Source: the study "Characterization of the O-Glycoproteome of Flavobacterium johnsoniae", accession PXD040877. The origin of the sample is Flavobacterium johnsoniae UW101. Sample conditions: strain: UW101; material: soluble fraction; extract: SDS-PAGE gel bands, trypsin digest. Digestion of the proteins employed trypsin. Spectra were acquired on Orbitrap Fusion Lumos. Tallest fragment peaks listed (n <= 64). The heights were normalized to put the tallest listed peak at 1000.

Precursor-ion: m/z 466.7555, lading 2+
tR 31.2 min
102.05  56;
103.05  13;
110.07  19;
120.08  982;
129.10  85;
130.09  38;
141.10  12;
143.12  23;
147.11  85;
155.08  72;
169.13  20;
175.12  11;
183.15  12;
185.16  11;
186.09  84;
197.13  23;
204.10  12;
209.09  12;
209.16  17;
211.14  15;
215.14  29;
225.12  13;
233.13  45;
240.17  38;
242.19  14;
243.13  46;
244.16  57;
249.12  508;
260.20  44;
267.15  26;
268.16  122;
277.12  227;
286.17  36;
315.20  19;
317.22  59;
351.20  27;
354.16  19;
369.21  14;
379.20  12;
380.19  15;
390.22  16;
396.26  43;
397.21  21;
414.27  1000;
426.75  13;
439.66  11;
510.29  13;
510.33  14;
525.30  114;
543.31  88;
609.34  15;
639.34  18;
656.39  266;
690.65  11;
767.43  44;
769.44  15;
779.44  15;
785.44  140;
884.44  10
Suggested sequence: FEIEPGLK (prob. 99%)
PTMs: none | Cleavages seen: 7 of 7 | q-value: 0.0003 | Protein match: N-(5'-phosphoribosyl)anthranilate isomerase (trpF, A5FA72) | Taxon: Flavobacterium johnsoniae | Observed mass: 931.496 Da
Ion assignments: 414.27 (y4), 120.08 (immonium F), 249.12 (a2), 656.39 (y6), 277.12 (b2), 785.44 (y7), 268.16 (internal PGL), 525.30 (y5-18), 543.31 (y5), 129.10 (y1-18), 147.11 (y1), 155.08 (internal PG), 317.22 (y3), 102.05 (immonium E), 243.13 (internal EI), 767.43 (y7-18), 260.20 (y2), 396.26 (y4-18), 130.09 (y1-17), 215.14 (internal EI-28), 397.21 (internal IEPG), 242.19 (y2-18), 225.12 (internal EI-18)